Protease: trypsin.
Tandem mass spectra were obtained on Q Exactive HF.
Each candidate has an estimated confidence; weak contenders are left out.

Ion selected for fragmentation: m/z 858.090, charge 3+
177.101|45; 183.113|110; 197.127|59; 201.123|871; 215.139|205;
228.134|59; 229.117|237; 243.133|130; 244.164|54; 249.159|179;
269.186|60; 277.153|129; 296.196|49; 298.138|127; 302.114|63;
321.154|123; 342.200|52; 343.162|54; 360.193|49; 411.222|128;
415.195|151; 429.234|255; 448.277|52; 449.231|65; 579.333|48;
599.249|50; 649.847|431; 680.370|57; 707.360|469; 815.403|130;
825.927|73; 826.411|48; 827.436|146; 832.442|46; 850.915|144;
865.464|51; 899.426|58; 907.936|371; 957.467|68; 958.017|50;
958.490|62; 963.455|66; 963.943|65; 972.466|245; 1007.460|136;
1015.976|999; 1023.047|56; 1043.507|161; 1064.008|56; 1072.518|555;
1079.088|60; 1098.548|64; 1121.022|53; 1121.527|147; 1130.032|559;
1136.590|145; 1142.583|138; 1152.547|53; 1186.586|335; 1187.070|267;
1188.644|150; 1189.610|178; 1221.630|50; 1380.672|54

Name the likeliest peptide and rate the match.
{"SLLDLSENATDDRVSEFTAAVYR": "secure, 99%"}

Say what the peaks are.
1015.976 [y18^2] | 201.123 [b2] | 1130.032 [y20^2] | 1072.518 [y19^2] | 707.360 [y12^2] | 649.847 [y11^2] | 907.936 [y16^2] | 429.234 [b4] | 972.466 [y17^2] | 229.117 [int. LD] | 1043.507 [y9] | 1121.527 [y20-NH3^2] | 827.436 [y7] | 850.915 [y15^2] | 1142.583 [y10] | 1007.460 [y18-NH3^2] | 815.403 [y14^2] | 411.222 [b4-H2O] | 321.154 [y2-NH3] | 183.113 [b2-H2O] | 963.455 [y17-H2O^2] | 963.943 [y17-NH3^2] | 899.426 [y16-NH3^2] | 680.370 [y6] | 1064.008 [y19-NH3^2] | 1121.022 [y20-H2O^2] | 342.200 [int. LLD] | 296.196 [b3-H2O]

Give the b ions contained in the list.
b2 and b4.